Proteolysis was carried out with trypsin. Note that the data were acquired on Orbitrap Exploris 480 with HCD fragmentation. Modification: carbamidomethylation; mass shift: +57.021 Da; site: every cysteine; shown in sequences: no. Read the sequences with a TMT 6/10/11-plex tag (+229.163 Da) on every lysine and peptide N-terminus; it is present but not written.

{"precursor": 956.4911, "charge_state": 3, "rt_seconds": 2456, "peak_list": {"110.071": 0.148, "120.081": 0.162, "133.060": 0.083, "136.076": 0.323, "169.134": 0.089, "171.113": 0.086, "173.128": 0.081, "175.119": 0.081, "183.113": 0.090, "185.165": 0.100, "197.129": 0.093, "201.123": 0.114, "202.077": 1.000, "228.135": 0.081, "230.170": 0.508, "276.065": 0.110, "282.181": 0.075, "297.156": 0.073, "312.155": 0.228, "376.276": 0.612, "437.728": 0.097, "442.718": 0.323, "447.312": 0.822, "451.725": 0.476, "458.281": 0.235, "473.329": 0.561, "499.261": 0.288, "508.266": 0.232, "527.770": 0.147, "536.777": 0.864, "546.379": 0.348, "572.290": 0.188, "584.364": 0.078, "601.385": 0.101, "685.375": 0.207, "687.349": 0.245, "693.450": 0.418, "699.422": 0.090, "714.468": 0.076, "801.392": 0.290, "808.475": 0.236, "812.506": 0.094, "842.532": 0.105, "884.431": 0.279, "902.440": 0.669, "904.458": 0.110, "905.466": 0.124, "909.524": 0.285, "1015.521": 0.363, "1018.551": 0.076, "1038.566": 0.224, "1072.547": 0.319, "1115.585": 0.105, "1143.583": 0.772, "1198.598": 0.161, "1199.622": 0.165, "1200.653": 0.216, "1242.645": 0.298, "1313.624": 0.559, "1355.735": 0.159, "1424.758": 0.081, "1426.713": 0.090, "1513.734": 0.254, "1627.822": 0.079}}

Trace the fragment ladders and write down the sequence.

Precursor: m/z 956.4911; charge: 3+; neutral mass: 2866.451 Da.

y fragments, read from the C-terminus, starting with one water and one proton (19.018):
y1 376.276: +357.258 = K(+229.16)
y2 447.312: +71.036 = A
y3 546.379: +99.067 = V
y4 693.450: +147.071 = F
y5 808.475: +115.025 = D
y6 909.524: +101.049 = T
y7 1038.566: +129.042 = E
y8 1198.598: +160.032 = C(+57.02)
MH+ - last y ion: 1668.86 = a gap (residues unknown)

b-ion ladder, read starting at the N-terminus, from a single proton (1.007):
b 687.349: +686.342 = a gap (residues unknown)
b 801.392: +114.043 = N
b 902.440: +101.048 = T
b 1015.521: +113.081 = L/I
b 1072.547: +57.026 = G
b 1143.583: +71.036 = A
b 1242.645: +99.062 = V
b 1355.735: +113.090 = L/I

Between the cleavages of b 1355.735 and y 1198.598, by the precursor mass: 314.13 = possibly Q + W

Together the steps give [686.342]NTLGAVL[314.13]CETDFVAK, with each open stretch written as its mass. Leu and Ile weigh the same, so both are written L.

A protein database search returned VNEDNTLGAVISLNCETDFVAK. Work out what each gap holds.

[TMT6plex]-VNED accounts for the 686.342 gap (calc. 686.344).
SLN accounts for the 314.13 gap (calc. 314.159).
The whole peptide comes to 2866.479 Da, against 2866.451 measured.

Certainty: probable
Peak annotations: 376.276 y1, 447.312 y2, 546.379 y3, 693.450 y4, 808.475 y5, 909.524 y6, 1038.566 y7, 1198.598 y8, 687.349 b4, 801.392 b5, 902.440 b6, 1015.521 b7, 1072.547 b8, 1143.583 b9, 1242.645 b10, 1355.735 b11, 884.431 b6-H2O, 1424.758 b12-H2O, 1115.585 a9, 171.113 int(LG), 173.128 int(IS-CO), 183.113 int(IS-H2O), 201.123 int(IS), 228.135 int(LN), 120.081 immonium F, 230.170 whole tag